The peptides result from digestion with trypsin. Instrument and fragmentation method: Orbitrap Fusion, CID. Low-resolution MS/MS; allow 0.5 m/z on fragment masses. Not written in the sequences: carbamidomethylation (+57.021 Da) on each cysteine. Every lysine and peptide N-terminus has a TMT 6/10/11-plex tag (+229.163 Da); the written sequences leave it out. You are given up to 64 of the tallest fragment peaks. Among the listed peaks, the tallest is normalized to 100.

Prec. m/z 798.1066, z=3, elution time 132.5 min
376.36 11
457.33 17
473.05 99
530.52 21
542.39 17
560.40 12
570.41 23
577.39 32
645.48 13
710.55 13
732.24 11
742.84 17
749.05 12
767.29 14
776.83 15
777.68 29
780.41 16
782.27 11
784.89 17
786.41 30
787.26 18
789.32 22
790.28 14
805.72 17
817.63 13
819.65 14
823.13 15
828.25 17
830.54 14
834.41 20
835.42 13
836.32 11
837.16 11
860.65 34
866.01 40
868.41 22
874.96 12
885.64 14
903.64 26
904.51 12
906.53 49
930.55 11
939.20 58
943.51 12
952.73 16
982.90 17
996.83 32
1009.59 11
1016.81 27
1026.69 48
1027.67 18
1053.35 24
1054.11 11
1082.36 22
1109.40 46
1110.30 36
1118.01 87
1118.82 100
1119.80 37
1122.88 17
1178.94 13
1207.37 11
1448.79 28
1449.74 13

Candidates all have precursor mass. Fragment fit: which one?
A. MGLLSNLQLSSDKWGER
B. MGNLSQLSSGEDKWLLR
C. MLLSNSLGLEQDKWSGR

Best fit: B
Per candidate, the matched b and y ions number 4 for A, 16 for B and 3 for C.

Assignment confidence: high, 99%
Annotation: y5(2+) at 473.05; y4-17 at 570.41; b4 at 645.48; y10(2+) at 710.55; b5 at 732.24; y11(2+) at 767.29; b6 at 860.65; y13(2+) at 874.96; b13(2+) at 903.64; b14(2+) at 996.83; y16(2+) at 1016.81; b15(2+) at 1053.35; b16(2+) at 1109.40; b12 at 1448.79; b12+i at 1449.74